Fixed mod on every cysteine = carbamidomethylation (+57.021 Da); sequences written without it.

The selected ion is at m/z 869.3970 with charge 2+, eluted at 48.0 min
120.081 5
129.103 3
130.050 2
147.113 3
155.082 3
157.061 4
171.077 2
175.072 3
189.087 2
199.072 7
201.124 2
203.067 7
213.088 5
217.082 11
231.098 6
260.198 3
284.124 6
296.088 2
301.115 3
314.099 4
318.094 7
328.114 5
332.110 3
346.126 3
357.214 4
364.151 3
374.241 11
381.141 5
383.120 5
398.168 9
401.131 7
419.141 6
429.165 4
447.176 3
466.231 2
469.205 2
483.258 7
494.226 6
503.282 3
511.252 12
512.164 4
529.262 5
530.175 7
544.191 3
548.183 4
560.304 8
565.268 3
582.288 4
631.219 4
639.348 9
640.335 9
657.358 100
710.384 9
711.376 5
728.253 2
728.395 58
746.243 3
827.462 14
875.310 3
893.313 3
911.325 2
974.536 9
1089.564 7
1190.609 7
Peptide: SDDTETDFVAPGENLK (99%)
Modifications: none; Elemental formula: C73H112N18O31; Precursor mass error: +3.1 ppm; Intensity explained: 85%; Bond coverage: 14 of 15; Taxon: Homo sapiens; Observed mass: 1736.779 Da; Stretches of unproven order: S1-D2
Matched peaks:
- immonium F, 120.081
- y(1)-18, 129.103
- y(1), 147.113
- internal PG, 155.082
- a(2), 175.072
- internal DT-28, 189.087
- internal DT-18, 199.072
- b(2), 203.067
- internal TE-18, 213.088
- internal DT, 217.082
- internal TE, 231.098
- y(2), 260.198
- internal PGE, 284.124
- internal GEN, 301.115
- internal DDT-18, 314.099
- b(3), 318.094
- internal DTE-18, 328.114
- internal DDT, 332.110
- internal DTE, 346.126
- y(3)-17, 357.214
- internal TDF, 364.151
- y(3), 374.241
- internal PGEN, 398.168
- b(4)-18, 401.131
- b(4), 419.141
- internal DTET, 447.176
- y(4), 503.282
- internal PGENL, 511.252
- b(5)-18, 530.175
- b(5), 548.183
- y(5), 560.304
- b(6)-18, 631.219
- y(6)-18, 639.348
- y(6)-17, 640.335
- y(6), 657.358
- y(7)-18, 710.384
- y(7)-17, 711.376
- y(7), 728.395
- b(7)-18, 746.243
- y(8), 827.462
- b(8)-18, 893.313
- b(8), 911.325
- y(9), 974.536
- y(10), 1089.564
- y(11), 1190.609

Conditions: Sample source (organism): Homo sapiens. Precursor fragmentation: HCD.